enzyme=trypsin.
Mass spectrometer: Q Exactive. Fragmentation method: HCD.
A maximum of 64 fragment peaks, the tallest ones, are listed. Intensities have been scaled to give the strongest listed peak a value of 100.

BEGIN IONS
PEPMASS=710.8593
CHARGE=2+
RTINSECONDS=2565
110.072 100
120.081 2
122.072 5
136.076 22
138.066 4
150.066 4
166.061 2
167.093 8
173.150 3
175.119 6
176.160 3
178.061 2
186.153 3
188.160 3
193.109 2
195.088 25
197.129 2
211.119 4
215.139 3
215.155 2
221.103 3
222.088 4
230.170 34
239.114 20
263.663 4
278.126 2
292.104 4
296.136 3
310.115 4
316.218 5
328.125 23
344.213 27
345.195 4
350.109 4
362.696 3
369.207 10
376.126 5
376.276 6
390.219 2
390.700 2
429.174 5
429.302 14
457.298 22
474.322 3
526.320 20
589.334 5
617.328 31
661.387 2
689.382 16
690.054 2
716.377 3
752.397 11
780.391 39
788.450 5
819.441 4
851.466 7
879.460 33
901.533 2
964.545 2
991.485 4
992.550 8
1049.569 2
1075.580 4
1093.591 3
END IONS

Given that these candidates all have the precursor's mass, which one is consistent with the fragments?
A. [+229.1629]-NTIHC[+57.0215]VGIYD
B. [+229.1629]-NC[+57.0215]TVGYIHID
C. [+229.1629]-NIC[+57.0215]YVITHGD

[+229.1629]-NIC[+57.0215]YVITHGD (C). How many b and y ions does each candidate match? 1 for A, 1 for B and 9 for C.

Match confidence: 99%
Fragment annotation:
- 110.072: Imm-H
- 136.076: Imm-Y
- 167.093: internal HG-CO
- 195.088: internal HG
- 197.129: internal IT-H2O
- 211.119: internal TH-CO
- 215.139: internal IT
- 221.103: internal TH-H2O
- 230.170: tag ion
- 239.114: internal TH
- 278.126: internal THG-H2O
- 296.136: internal THG
- 310.115: y3-H2O
- 316.218: a1
- 328.125: y3
- 344.213: b1
- 429.174: y4
- 429.302: a2
- 457.298: b2
- 589.334: a3
- 617.328: b3
- 752.397: a4
- 780.391: b4
- 851.466: a5
- 879.460: b5
- 964.545: a6
- 992.550: b6
- 1075.580: b7-H2O
- 1093.591: b7